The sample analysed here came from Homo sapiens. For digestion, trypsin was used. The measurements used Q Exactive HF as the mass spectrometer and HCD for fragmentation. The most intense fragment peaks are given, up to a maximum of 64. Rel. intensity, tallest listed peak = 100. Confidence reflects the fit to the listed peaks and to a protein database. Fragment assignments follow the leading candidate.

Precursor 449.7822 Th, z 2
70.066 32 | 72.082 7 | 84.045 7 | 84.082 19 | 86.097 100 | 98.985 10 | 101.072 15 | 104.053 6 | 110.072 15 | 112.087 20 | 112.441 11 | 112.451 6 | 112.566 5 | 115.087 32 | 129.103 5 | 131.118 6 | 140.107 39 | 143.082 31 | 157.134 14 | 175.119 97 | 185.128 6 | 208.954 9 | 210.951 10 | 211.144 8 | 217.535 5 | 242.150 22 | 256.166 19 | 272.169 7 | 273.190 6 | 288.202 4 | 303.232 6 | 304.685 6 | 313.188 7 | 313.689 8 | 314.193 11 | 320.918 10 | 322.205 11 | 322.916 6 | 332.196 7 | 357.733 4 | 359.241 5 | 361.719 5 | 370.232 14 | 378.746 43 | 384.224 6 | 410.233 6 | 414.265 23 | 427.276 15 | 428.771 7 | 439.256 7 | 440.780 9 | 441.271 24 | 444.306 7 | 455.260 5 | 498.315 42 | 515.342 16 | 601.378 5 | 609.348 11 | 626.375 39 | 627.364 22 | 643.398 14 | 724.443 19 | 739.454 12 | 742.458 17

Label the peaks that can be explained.
y1 175.119, y3 444.306, y4 515.342, y5 643.398, y5^2 322.205, y6^2 378.746, y7^2 414.265, b2 143.082, b3 256.166, b4 384.224, b5 455.260, b7 724.443, y2-NH3 314.193, y3-NH3 427.276, y4-NH3 498.315, y5-NH3 626.375, y5-NH3^2 313.689, y6-NH3 739.454, y6-NH3^2 370.232, a2 115.087, parent-H2O^2 440.780, parent-NH3^2 441.271, int(AL-CO) 157.134, int(AL) 185.128, int(LQ) 242.150, int(ALQ) 313.188, imm Q-NH3 84.045, imm L/I 86.097, imm Q 101.072, imm R-NH3 112.087

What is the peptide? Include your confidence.
AALQALRR, 99%

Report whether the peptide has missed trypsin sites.
n = 1; after R7.

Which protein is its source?
Charged multivesicular body protein 4a (CHMP4A, Q9BY43), residues 61 to 68.

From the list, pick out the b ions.
b2, b3, b4, b5 and b7.